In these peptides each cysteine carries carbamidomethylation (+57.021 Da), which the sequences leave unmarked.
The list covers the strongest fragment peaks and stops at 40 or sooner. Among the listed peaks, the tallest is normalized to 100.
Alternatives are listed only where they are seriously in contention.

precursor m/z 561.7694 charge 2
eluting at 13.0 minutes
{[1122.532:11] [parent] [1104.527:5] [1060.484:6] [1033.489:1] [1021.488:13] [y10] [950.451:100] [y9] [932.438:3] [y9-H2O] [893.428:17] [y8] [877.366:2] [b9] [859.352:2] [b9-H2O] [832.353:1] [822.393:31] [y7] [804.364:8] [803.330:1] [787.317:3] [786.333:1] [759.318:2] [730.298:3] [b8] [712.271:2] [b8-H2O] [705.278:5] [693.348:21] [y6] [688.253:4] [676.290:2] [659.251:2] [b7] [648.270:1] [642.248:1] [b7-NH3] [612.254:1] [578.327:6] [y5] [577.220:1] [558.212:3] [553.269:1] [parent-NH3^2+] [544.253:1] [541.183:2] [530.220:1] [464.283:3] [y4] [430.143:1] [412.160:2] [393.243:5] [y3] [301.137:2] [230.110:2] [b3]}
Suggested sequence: TAGAEDNAFVK
Est. probability: 99%
Formula: C48H75N13O18
Monoisotopic mass: 1121.5353 Da
Intensity explained: 80%
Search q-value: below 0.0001
Organism: Periconia digitata
Neutral mass: 1121.524 Da

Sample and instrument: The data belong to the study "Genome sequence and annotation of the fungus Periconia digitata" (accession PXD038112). Organism: Periconia digitata. Mycelium ground in liquid nitrogen, sequential Tris/NaCl/urea/guanidine extraction, reduction, alkylation, trypsin digestion, C18 cleanup; nanoUHPLC timsTOF Pro PASEF DDA, Aurora C18 column, 57 min gradient. Sample conditions: strain: Y3 (CNCM I-4278); material: mycelium. The proteins were cleaved with trypsin. Acquisition instrument: timsTOF Pro.